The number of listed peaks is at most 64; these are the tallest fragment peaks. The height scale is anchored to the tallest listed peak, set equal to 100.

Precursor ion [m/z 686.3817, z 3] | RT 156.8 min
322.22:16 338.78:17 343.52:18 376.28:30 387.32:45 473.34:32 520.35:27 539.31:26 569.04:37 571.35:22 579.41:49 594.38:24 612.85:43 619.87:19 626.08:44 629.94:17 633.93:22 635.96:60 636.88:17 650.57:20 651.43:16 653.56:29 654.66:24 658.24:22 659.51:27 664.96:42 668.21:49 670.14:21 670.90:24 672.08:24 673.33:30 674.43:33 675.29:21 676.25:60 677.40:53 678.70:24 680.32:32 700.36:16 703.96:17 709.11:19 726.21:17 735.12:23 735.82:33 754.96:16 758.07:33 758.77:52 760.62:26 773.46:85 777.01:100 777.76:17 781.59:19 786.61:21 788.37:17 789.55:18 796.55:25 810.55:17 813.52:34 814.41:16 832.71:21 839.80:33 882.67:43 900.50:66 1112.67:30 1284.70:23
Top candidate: (tmt)-LLDELSPDTAPHK(tmt)Y (prob. 0.99)
Mass error: -0.7 ppm
Explained intensity: 32%
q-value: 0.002
Precursor neutral mass: 2056.123 Da
Residues the ladder does not order: L1-D3, P7-D8, T9-A10
Peak annotations: 773.46: y4; 900.50: b6; 676.25: y3; 579.41: y8^2+; 387.32: y4^2+; 626.08: b13^3+; 813.52: b5; 680.32: prec-H2O^3+; 473.34: y6^2+; 1112.67: b8; 539.31: y2; 1284.70: b10; 571.35: b3; 633.93: b10-H2O^2+; 338.78: y3^2+; 700.36: b4; 814.41: b5 isotope

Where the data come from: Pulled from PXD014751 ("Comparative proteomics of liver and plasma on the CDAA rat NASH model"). The sample material stems from Rattus norvegicus. Conditions of this sample: strain: Han Wistar (RjHan:WI); time: 12 weeks on diet; diet: CDAA and CSAA animals mixed in one TMT plex. The protein sample was treated with trypsin for digestion. The fragmentation method was CID, and the measurements were made on Orbitrap Fusion Lumos. Fragment m/z values are accurate only to about 0.5.